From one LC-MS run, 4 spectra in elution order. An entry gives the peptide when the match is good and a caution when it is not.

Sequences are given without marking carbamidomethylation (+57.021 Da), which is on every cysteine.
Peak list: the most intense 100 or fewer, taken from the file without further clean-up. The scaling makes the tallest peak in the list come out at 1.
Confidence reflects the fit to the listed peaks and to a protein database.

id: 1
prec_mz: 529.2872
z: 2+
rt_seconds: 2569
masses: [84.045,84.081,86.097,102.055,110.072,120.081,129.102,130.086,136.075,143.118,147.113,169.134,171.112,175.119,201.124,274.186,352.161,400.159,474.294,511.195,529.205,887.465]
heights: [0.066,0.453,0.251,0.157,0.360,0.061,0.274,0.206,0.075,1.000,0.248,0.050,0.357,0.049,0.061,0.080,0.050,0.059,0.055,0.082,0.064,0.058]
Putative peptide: AVEFHDVLK [90%]
Modifications: none | Calculated mass: 1056.5604 Da | Bond coverage: 3 of 8 | Neutral mass: 1056.560 Da
Ions assigned:
84.045  imm. E-H2O
84.081  imm. K-NH3
86.097  imm. L/I
102.055  imm. E
110.072  imm. H
120.081  imm. F
129.102  y1-H2O+
130.086  y1-NH3+
143.118  a2+
147.113  y1+
171.112  b2+
352.161  internal-HDV
400.159  internal-FHD
474.294  y4+
529.205  internal-EFHD
887.465  y7+

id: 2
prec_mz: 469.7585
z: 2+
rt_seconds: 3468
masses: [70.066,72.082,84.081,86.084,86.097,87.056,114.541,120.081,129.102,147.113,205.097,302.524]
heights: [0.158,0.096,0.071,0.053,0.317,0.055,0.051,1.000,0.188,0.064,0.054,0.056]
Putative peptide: FGNLVFNK [90%]
Modifications: none | Calculated mass: 937.5022 Da | Bond coverage: 2 of 7 | Neutral mass: 937.502 Da
Ions assigned:
72.082  imm. V
84.081  imm. K-NH3
86.097  imm. L/I
87.056  imm. N
120.081  imm. F
129.102  y1-H2O+
147.113  y1+
205.097  b2+

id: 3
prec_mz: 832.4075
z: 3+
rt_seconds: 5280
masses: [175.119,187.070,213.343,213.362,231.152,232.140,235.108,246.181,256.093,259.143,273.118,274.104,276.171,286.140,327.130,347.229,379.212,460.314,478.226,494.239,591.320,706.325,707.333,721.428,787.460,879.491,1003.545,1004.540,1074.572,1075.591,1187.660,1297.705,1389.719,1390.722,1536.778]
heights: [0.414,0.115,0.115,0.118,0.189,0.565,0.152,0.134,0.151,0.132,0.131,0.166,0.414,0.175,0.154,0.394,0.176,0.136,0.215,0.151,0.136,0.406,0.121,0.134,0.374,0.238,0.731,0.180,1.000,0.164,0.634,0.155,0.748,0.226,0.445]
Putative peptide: VADGTCPMTHQASFLSANFLTVK [90%]
Modifications: only the fixed ones | Calculated mass: 2494.1985 Da | Bond coverage: 7 of 22 | Neutral mass: 2494.201 Da
Ions assigned:
246.181  y2+
286.140  b3+
347.229  y3+
460.314  y4+
721.428  y6+
879.491  y8+
1297.705  y12+

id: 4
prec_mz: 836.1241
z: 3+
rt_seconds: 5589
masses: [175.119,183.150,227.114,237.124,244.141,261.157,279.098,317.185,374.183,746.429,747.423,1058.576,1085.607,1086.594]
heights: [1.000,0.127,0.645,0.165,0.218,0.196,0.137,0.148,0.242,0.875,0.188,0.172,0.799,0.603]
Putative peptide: SRFIIEPLEPGFGYTIGNALRR [60%]; alternatively other [40%]
Neutral mass: 2505.350 Da
Ions assigned:
175.119  y1+
227.114  b2-NH3+
244.141  b2+
374.183  b3-NH3+
746.429  b6+
1058.576  y19++
1085.607  b9+

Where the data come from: Biological source: Microbacterium sp. LEw-1055. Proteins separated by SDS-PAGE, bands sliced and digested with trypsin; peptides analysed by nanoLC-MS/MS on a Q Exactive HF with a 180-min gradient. The sample: strain: Viu22. Enzymatic digestion was performed using trypsin. Run on Q Exactive HF.